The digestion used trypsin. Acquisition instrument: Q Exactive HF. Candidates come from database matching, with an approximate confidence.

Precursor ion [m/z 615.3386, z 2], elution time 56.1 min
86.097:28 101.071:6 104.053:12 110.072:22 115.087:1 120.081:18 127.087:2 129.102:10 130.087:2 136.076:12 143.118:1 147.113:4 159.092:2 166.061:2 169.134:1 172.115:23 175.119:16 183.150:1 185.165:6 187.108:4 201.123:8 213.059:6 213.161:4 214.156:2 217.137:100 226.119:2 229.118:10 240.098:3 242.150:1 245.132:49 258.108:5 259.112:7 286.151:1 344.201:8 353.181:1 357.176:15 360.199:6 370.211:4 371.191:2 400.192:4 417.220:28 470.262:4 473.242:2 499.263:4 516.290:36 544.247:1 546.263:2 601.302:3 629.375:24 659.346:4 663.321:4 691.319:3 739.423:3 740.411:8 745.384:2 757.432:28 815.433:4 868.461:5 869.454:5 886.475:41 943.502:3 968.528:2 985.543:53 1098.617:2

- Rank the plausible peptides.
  {"MIVEQIVGGQR": 0.99}

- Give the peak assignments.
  {"a(2)": 217.14, "y(9)": 985.54, "b(2)": 245.13, "y(8)": 886.48, "y(5)": 516.29, "y(4)": 417.22, "imm L/I": 86.10, "y(7)": 757.43, "y(6)": 629.38, "y(1)": 175.12, "int(VEQ)": 357.18, "imm M": 104.05, "int(VE)": 229.12, "y(7)-NH3": 740.41, "int(VE-CO)": 201.12, "b(3)": 344.20, "int(IV-CO)": 185.17, "imm Q": 101.07, "y(3)": 360.20, "y(8)-NH3": 869.45, "y(8)-H2O": 868.46, "int(EQ)": 258.11, "y(5)-NH3": 499.26, "int(IVEQ)": 470.26, "int(IV)": 213.16, "y(4)-NH3": 400.19, "int(EQ-H2O)": 240.10, "b(5)": 601.30, "int(EQI)": 371.19, "y(10)": 1098.62, "int(QI-CO)": 214.16, "b(4)": 473.24, "y(2)-NH3": 286.15, "int(QI)": 242.15, "int(EQI-H2O)": 353.18}

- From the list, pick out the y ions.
  y1, y3, y4, y5, y6, y7, y8, y9 and y10.